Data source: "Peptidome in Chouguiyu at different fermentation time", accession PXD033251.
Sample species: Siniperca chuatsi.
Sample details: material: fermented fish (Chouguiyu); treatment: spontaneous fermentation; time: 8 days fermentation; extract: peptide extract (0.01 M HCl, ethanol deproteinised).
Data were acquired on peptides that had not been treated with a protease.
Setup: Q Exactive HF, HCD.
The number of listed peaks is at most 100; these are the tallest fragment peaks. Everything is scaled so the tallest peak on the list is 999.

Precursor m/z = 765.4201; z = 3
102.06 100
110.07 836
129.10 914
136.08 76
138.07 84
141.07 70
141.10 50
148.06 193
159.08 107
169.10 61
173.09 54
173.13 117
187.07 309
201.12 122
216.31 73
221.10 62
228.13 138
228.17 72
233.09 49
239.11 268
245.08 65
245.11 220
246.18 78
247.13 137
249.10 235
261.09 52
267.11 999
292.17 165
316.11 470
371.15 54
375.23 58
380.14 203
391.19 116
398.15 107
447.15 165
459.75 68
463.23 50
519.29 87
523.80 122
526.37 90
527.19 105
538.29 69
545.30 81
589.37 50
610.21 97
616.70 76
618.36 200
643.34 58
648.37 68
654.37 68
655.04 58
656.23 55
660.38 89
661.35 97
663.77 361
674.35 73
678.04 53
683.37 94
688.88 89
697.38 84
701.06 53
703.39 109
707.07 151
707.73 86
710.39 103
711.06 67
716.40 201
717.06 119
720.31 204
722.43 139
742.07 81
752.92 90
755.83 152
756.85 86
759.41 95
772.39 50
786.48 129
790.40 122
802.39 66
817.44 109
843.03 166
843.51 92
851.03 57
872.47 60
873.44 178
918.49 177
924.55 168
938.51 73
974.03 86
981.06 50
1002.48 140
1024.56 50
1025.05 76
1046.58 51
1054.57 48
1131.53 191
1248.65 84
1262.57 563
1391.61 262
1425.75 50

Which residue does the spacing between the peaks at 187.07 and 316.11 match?
The observed gap, 129.04, agrees with the residue mass of glutamate (E), 129.04.

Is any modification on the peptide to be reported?
No.

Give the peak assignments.
y1 +E at 148.06 | y2 +V at 247.13 | y7 at 661.35 | y8 +E at 790.40 | y9 +K at 918.49 | y9^2 at 459.75 | y10 +K at 1046.58 | y10^2 at 523.80 | y14^2 at 722.43 | y15^2 +K at 786.48 | y16^2 +L at 843.03 | y17^2 +Y at 924.55 | y18^3 +M at 660.38 | y19^3 +E at 703.39 | b2 +AD at 187.07 | b3 +E at 316.11 | b4 +M at 447.15 | b5 +Y at 610.21 | b11 at 1248.65 | b12^2 +K at 688.88 | b13^2 +K at 752.92 | b14^2 +E at 817.44 | b17^2 +GGK at 938.51 | b18^2 +A at 974.03 | b19^2 +T at 1024.56 | y7-H2O at 643.34 | y8-H2O at 772.39 | y18-H2O^2 at 981.06 | a2 at 159.08 | prec-H2O^3 at 759.41 | imm(E) at 102.06 | imm(Y) at 136.08 | b19^2+i at 1025.05

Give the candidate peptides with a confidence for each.
ADEMYLKGKLVKKEGGKATVE (confidence 0.99)
Another precursor seems to contribute: HEMEEAQERADIA (2+, m/z 764.84): b2 at 267.11 | b3 at 398.15 | b4 at 527.19 | y5 at 545.30 | b5 at 656.23 | y8 at 873.44 | y9 at 1002.48 | y10 at 1131.53 | y11 at 1262.57 | y12 at 1391.61